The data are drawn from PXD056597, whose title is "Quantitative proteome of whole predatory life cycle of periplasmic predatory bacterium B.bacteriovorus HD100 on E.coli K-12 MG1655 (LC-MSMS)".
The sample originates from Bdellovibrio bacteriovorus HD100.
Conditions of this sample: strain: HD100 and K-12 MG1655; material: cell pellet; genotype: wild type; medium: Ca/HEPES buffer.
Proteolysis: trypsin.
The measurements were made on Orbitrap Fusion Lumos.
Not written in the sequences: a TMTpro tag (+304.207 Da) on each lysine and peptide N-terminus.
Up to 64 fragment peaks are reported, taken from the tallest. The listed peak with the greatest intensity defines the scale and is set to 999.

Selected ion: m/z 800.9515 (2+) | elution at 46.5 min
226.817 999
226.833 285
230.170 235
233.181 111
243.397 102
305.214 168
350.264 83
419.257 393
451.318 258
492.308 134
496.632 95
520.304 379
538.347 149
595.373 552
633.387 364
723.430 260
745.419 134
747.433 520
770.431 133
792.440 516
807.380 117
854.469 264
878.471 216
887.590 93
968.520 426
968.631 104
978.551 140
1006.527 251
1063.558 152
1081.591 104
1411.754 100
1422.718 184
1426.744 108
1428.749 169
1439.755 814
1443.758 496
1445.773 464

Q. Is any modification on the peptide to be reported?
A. No, nothing to report.

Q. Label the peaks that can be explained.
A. {"451.318": "y1", "538.347": "y2", "595.373": "y3", "723.430": "y4", "854.469": "y5", "968.520": "y6", "1081.591": "y7", "419.257": "b1", "520.304": "b2", "633.387": "b3", "747.433": "b4", "878.471": "b5", "1006.527": "b6", "1063.558": "b7", "492.308": "a2", "792.440": "prec-17^2", "305.214": "cleaved tag"}

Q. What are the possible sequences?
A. NTINMQGSK - near certain

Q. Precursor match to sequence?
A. Calculated m/z: 800.9523; error: -1.0 ppm.